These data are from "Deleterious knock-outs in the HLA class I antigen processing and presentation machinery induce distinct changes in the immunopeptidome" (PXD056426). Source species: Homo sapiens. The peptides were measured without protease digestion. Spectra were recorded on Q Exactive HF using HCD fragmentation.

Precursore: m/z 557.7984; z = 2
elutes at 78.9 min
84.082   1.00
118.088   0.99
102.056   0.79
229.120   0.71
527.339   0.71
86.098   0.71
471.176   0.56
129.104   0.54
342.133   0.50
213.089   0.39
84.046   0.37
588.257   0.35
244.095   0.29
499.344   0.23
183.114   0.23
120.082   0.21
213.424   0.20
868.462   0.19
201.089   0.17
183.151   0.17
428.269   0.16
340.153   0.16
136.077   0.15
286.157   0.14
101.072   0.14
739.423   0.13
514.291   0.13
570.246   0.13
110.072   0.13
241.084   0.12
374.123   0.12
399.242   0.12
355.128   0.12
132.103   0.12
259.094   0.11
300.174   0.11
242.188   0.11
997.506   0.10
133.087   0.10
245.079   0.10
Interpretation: KLWVPDEEV
Probability correct: 99%
Calculated mass: 1113.5706 Da
Precursor error: +10.4 ppm
From protein: Sister chromatid cohesion protein PDS5 homolog B (PDS5B, Q9NTI5)
Position in protein: 810-818
Protein's organism: Homo sapiens
Annotated peaks:
118.088	y1 +V
588.257	y5
242.188	b2 +KL
428.269	b3 +W
527.339	b4 +V
739.423	b6 +PD
868.462	b7 +E
997.506	b8 +E
229.120	y2-H2O
570.246	y5-H2O
499.344	a4
342.133	internal PDE
374.123	internal DEE
399.242	internal LWV
471.176	internal PDEE
84.046	imm(E-H2O)
84.082	imm(K-NH3)
86.098	imm(L/I)
102.056	imm(E)